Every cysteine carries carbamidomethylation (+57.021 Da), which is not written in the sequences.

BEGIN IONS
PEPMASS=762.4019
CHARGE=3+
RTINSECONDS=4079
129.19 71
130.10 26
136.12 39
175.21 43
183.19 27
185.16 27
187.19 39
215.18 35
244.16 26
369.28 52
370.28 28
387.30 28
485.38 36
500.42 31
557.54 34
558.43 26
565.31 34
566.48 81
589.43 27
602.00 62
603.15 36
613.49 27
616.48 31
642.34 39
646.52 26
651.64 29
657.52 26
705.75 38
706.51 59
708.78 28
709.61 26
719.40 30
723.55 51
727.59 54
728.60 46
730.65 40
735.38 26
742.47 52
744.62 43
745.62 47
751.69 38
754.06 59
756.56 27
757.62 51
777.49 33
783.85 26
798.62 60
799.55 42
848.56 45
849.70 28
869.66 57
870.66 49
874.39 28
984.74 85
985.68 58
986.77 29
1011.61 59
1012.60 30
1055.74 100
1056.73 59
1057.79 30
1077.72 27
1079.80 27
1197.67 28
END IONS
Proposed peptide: KLQDCKDQDVADAANLLLVR (very high)
Formula: C96H165N29O33S | Calculated mass: 2284.1845 Da | Precursor error: -0.3 ppm | Explained intensity: 32% | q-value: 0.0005 | Protein match: ARM repeats containing protein (TGME49_261440, A0A125YNN5) | Organism: Toxoplasma gondii | Precursor neutral mass: 2284.184 Da | Order taken from the database: K1-D4, C5-D9, L17-V19
Peak assignments: 175.21: y1, 387.30: y3 or b6 2+, 485.38: b4, 500.42: y4, 566.48: b9 2+, 613.49: y5, 651.64: b11 2+, 708.78: b12 2+, 727.59: y6, 735.38: b13-H2O 2+, 744.62: b13 2+, 798.62: y7, 869.66: y8, 984.74: y9, 985.68: y9 isotope, 1055.74: y10, 1056.73: y10 isotope

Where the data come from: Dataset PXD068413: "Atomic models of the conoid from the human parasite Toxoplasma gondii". Species of origin: Toxoplasma gondii. Digested with trypsin. Acquisition was done on Orbitrap Eclipse. Fragments were measured at unit resolution, so match them within 0.5 m/z.